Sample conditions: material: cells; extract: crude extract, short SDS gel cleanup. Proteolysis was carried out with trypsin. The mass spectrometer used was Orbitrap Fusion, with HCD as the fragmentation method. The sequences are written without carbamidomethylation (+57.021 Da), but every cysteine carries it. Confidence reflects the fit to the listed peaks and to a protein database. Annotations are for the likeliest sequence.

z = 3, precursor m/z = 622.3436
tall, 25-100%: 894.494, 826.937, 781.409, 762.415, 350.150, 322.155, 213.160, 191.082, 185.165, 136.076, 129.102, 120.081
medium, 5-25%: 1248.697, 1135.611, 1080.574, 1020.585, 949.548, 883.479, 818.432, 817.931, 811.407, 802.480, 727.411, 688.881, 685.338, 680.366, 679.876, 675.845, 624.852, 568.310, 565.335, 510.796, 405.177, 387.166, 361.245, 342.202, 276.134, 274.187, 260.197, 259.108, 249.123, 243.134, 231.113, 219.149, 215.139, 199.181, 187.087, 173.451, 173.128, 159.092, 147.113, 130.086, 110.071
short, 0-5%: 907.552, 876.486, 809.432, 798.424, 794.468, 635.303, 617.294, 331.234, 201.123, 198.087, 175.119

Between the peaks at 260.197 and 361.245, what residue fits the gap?
The step is 101.048; threonine (T) has residue mass 101.048 and matches it.

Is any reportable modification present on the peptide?
The answer is no.

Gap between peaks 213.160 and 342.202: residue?
The interval measures 129.042 and matches glutamate (E), residue mass 129.043.

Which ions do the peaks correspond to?
y1 +K (147.113) | y2 +I (260.197) | y3 +T (361.245) | y7 (802.480) | y8 +F (949.548) | y9 +A (1020.585) | y9++ (510.796) | y10 +D (1135.611) | y10++ (568.310) | y11 +L (1248.697) | y11++ (624.852) | y12++ +Q (688.881) | y13++ +F (762.415) | y14++ +E (826.937) | y15++ +I (883.479) | b2 +VI (213.160) | b3 +E (342.202) | y1-H2O (129.102) | y1-NH3 (130.086) | y12-H2O++ (679.876) | y12-NH3++ (680.366) | y14-H2O++ (817.931) | a2 (185.165) | int(TI) (215.139) | int(IE) (243.134) | int(FQ) (276.134) | int(EFQ-H2O) (387.166) | int(EFQ) (405.177) | imm F (120.081) | y14-H2O++ isotope (818.432)

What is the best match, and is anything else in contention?
VIEFQLDAFGLRDTIK (confidence 0.99)